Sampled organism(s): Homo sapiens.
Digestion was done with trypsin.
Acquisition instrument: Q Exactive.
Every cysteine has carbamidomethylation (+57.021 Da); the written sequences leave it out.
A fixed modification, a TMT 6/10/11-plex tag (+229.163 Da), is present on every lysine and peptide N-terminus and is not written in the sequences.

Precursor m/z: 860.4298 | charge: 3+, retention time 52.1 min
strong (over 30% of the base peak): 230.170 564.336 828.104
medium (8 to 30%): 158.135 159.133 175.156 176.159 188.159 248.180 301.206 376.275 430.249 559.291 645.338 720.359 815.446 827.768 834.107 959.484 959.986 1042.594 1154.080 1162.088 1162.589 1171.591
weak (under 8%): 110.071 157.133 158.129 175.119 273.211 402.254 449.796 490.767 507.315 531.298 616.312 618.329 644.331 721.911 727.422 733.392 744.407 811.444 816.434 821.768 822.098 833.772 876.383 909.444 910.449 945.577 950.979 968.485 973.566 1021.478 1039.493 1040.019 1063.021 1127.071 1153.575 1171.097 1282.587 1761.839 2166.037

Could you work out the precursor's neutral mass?
2578.268 Da [(m/z − 1.00728) × 3].

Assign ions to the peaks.
376.28: y1 +K | 507.32: y2 +M | 564.34: y3 +G | 910.45: y7 | 1039.49: y8 +E | 720.36: y11 2+ +PFR | 301.21: b1 +A | 430.25: b2 +E | 559.29: b3 +E | 616.31: b4 +G | 973.57: b5 +K | 1021.48: y8-H2O | 1042.59: b6-H3PO4 | 721.91: b9-H3PO4 2+ | 959.48: b14-H3PO4 2+ | 273.21: a1 | 402.25: a2 | 531.30: a3 | 945.58: a5 | 827.77: precursor-H3PO4 3+ | 230.17: cleaved tag | 828.10: precursor-H3PO4 3+ M+1 | 959.99: b14-H3PO4 2+ M+1

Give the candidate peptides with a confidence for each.
AEEGKS[Phospho]PFRESSGDGMK
Estimated confidence: 99%
Other contenders: none close